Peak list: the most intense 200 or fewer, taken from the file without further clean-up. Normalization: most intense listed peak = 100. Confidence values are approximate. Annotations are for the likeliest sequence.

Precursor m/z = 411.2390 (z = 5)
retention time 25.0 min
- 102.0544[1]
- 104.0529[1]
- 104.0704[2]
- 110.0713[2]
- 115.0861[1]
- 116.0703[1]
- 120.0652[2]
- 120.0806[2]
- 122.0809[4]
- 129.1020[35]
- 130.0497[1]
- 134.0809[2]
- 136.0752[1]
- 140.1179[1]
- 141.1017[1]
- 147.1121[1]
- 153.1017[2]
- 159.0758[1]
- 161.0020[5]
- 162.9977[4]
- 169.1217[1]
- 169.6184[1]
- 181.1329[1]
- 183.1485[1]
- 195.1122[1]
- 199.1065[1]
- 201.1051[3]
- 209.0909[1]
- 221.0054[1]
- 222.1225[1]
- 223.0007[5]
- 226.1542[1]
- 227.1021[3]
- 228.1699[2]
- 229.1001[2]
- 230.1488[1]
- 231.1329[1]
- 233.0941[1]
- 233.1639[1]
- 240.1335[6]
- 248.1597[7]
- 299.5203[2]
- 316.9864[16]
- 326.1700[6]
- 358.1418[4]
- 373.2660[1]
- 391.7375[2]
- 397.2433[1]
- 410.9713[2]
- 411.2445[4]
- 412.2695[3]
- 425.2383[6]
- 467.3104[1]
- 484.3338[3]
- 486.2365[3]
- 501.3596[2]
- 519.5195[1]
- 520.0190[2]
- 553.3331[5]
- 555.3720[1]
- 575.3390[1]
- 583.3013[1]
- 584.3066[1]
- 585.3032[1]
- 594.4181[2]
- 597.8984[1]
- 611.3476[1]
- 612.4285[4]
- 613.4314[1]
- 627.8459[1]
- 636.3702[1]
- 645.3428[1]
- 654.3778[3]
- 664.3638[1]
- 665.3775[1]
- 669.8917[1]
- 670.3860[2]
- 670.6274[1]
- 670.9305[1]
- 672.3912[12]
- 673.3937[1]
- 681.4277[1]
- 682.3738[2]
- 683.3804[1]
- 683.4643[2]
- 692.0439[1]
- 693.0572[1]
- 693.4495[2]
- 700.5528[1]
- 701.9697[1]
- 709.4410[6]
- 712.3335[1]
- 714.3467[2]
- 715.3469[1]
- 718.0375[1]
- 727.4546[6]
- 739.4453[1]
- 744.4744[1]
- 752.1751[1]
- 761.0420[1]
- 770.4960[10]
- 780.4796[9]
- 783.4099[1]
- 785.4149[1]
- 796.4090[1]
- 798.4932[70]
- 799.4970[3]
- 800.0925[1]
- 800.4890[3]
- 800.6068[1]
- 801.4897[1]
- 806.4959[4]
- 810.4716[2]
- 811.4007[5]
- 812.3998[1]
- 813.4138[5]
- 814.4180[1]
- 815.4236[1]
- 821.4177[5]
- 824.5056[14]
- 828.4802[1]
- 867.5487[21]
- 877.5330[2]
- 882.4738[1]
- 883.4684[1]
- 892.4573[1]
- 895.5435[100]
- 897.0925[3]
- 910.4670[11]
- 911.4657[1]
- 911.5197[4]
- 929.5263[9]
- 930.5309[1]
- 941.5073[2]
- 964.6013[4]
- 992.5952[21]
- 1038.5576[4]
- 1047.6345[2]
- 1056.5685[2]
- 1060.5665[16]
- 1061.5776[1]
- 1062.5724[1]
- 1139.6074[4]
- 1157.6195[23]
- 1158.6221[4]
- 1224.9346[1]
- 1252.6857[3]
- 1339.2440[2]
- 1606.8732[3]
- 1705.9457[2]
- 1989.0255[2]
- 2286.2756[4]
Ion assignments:
mz,ion
120.0652,y1 +T
248.1597,y2 +K
575.3390,y5 +EVV
672.3912,y6 +P
800.4890,y7 +K
929.5263,y8 +E
1060.5665,y9 +M
1157.6195,y10 +P
627.8459,y11 2+ +P
484.3338,b4
612.4285,b5 +K
727.4546,b6 +D
798.4932,b7 +A
895.5435,b8 +P
992.5952,b9 +P
1252.6857,b11 +ME
1606.8732,b14 +KPE
1705.9457,b15 +V
102.0544,y1-H2O
230.1488,y2-H2O
231.1329,y2-NH3
116.0703,y2-NH3 2+
654.3778,y6-H2O
391.7375,y7-H2O 2+
911.5197,y8-H2O
1139.6074,y10-H2O
169.6184,b3-H2O 2+
467.3104,b4-NH3
594.4181,b5-H2O
709.4410,b6-H2O
780.4796,b7-H2O
877.5330,b8-H2O
682.3738,b12-NH3 2+
770.4960,a7
867.5487,a8
964.6013,a9
195.1122,PP internal
199.1065,PE-CO internal
201.1051,PM-CO internal
209.0909,PE-H2O internal
226.1542,KP internal
227.1021,PE internal
228.1699,VK internal
229.1001,PM internal
326.1700,PEV internal
358.1418,PME internal
425.2383,PEVV internal
486.2365,PMEK internal
553.3331,PEVVK internal
712.3335,PMEKPE internal
104.0529,imm. M
613.4314,b5 13C
673.3937,y6 13C
799.4970,b7 13C
801.4897,y7 13C
930.5309,y8 13C
1061.5776,y9 13C
1158.6221,y10 13C
What it could be:
1. RKAKKDAPPMEKPEVVKT (firm)
Mods: none
Chemical formula: C90H158N26O26S
Theoretical neutral mass: 2051.1561 Da
Explained intensity: 66%
Bonds covered: 14 of 17
Species: Bos taurus

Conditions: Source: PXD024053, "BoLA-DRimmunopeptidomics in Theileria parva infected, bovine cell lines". This sample is of Bos taurus origin. Which protease was used? None; the peptides were measured undigested.